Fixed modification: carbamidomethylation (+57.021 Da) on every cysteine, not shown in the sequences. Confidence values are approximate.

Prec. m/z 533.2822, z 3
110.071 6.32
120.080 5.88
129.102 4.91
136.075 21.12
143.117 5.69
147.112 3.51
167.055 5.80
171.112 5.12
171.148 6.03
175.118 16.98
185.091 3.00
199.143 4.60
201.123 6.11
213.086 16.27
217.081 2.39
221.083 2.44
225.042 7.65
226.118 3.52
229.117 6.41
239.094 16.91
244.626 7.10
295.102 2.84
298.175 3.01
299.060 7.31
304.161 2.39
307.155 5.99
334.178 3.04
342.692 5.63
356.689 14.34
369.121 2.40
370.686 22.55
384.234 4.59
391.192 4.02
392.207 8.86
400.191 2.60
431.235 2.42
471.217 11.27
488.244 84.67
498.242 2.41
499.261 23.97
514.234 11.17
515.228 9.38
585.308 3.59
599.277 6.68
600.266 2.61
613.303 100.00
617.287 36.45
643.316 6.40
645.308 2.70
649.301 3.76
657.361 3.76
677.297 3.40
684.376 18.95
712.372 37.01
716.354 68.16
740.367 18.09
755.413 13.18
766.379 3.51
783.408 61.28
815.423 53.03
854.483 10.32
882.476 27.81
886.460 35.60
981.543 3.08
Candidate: RVGADNVAVVEPSER
Probability correct: 99%
Molecular formula: C66H112N22O24 | Error: +1.7 ppm | Explained intensity: 78% | From protein: Sulfide:quinone oxidoreductase, mitochondrial (SQOR, A0A8C0RIL1) | Residues: 65-79
Peaks accounted for: 120.080 [b2-NH3(2+)], 143.117 [int(VA-CO)], 171.112 [int(VA)], 171.148 [int(VV-CO)], 175.118 [y1], 185.091 [int(PS)], 199.143 [int(VV)], 201.123 [int(VE-CO)], 217.081 [int(SE)], 229.117 [int(VE)], 244.626 [y4(2+)], 304.161 [y2], 307.155 [b6(2+)], 356.689 [b7(2+)], 384.234 [b4], 391.192 [y3], 392.207 [b8(2+)], 471.217 [y4-NH3], 488.244 [y4], 499.261 [b5], 585.308 [a6], 599.277 [y5-H2O], 613.303 [b6], 617.287 [y5], 643.316 [y12(2+)], 684.376 [a7], 712.372 [b7], 716.354 [y6], 755.413 [a8], 766.379 [b8-NH3], 783.408 [b8], 815.423 [y7], 854.483 [a9], 882.476 [b9], 886.460 [y8], 981.543 [b10]

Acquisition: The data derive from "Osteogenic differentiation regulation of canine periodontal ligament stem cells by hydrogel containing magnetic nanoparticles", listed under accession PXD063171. The sample analysed here came from Canis lupus lupus. The study tests whether an injectable silk fibroin hydrogel containing magnetic nanohydroxyapatite and/or osteogenic growth peptide promotes osteogenic differentiation of canine periodontal ligament stem cells. Proteomics of cells cultured with the different hydrogel formulations was used to identify the signalling pathways involved. The sample: material: periodontal ligament stem cells. The digesting enzyme was trypsin. The peptides were measured on Q Exactive.